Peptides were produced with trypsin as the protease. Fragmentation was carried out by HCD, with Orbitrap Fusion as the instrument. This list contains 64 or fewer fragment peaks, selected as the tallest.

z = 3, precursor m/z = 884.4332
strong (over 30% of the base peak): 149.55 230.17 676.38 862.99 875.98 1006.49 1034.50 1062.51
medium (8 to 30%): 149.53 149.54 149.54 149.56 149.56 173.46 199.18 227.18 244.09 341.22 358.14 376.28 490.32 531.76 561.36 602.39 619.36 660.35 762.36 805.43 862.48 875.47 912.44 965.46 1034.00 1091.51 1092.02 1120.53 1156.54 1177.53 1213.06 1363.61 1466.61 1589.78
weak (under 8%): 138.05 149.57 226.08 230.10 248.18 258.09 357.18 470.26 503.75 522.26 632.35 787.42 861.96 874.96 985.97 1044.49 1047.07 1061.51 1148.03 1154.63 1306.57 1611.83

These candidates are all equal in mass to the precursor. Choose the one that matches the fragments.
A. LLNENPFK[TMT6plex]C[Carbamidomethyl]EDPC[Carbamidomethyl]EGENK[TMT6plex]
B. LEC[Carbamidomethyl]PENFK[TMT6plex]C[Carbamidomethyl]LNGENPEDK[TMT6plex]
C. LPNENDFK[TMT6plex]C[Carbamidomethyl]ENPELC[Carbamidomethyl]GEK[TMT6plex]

Option A, LLNENPFK[TMT6plex]C[Carbamidomethyl]EDPC[Carbamidomethyl]EGENK[TMT6plex].

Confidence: very strong
Annotation: a2 199.18; NE-H2O internal 226.08; b2 227.18; PC[Carbamidomethyl]-CO internal 230.10; intact tag 230.17; NE internal 244.09; PC[Carbamidomethyl] internal 258.09; b3 341.22; LNE internal 357.18; NEN internal 358.14; y1 376.28; b4 470.26; y2 490.32; y7++ 531.76; PFK[TMT6plex] internal 602.39; y3 619.36; y4 676.38; K[TMT6plex]C[Carbamidomethyl]ED internal 762.36; y5-H2O 787.42; y5 805.43; y11++ 912.44; y6 965.46; y12++ 985.97; PFK[TMT6plex]C[Carbamidomethyl]ED internal 1006.49; y13++ 1034.50; y7-H2O 1044.49; y7 1062.51; y14++ 1091.51; y14++ isotope 1092.02; y8 1177.53; y16++ 1213.06; y9 1306.57; y10 1466.61; b11 1589.78